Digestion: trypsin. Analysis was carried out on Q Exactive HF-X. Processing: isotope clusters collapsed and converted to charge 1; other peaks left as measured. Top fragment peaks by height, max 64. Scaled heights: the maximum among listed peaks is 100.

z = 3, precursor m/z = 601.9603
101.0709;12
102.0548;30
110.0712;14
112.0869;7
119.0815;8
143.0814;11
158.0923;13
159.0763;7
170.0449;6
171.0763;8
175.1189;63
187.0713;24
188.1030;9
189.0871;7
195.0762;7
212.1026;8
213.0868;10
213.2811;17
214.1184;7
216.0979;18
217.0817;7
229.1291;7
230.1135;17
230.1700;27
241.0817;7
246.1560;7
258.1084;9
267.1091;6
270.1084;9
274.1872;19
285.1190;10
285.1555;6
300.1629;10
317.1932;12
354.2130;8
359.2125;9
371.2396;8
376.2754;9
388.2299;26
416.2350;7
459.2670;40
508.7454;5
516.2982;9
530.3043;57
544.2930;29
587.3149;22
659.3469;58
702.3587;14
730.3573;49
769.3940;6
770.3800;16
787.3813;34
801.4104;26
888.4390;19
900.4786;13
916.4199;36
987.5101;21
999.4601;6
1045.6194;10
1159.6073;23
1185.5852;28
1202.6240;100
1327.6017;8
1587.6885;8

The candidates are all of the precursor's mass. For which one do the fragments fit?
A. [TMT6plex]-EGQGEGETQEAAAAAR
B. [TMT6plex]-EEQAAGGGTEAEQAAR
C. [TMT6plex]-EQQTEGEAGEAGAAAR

A, peptide [TMT6plex]-EGQGEGETQEAAAAAR.

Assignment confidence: 0.99
Annotated peaks: 101.0709: immonium Q, 102.0548: immonium E, 112.0869: immonium R-17, 143.0814: int AA, 158.0923: y1-17, 159.0763: int GE-28, 175.1189: y1, 187.0713: int GE, 212.1026: int TQ-18, 214.1184: int AAA, 229.1291: y2-17, 230.1135: int TQ, 230.1700: whole tag, 246.1560: y2, 258.1084: int QE, 285.1555: int AAAA, 300.1629: y3-17, 317.1932: y3, 359.2125: b1, 388.2299: y4, 416.2350: b2, 459.2670: y5, 516.2982: a3, 530.3043: y6, 544.2930: b3, 659.3469: y7, 702.3587: a5, 730.3573: b5, 769.3940: y8-18, 770.3800: y8-17, 787.3813: b6, 916.4199: b7, 999.4601: b8-18, 1327.6017: b11-18